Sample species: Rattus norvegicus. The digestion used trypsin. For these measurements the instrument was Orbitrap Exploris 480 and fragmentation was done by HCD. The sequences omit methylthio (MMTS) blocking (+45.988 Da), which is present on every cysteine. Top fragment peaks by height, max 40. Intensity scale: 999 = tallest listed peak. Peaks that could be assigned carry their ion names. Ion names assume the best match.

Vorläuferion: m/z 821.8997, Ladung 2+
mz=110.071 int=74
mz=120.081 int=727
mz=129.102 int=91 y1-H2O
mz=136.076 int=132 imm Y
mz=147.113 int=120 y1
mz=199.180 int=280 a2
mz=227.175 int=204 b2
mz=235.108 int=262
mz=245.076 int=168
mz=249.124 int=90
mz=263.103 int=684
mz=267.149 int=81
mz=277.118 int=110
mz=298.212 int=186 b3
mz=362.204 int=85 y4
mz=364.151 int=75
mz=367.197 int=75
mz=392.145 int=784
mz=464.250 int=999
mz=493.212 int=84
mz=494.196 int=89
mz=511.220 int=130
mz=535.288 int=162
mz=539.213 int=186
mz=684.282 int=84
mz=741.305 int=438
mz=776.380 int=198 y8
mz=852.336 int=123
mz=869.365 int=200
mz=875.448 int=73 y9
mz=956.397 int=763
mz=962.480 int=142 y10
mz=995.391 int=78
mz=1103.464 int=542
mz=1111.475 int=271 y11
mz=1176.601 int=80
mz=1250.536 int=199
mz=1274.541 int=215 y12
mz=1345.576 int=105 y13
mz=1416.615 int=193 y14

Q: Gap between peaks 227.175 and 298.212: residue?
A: A gap of 71.037 fits alanine (A), residue mass 71.037.

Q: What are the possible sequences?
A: LIAAYCSVGDIEGASK, probability 0.99
Likely co-fragmented peptide: FDEFFSQGCAPGYK, 2+, precursor 821.34. Ions: 263.103 -> b2, 367.197 -> y3, 392.145 -> b3, 464.250 -> y4, 535.288 -> y5, 539.213 -> b4, 684.282 -> y6, 741.305 -> y7, 869.365 -> y8, 956.397 -> y9, 1103.464 -> y10, 1250.536 -> y11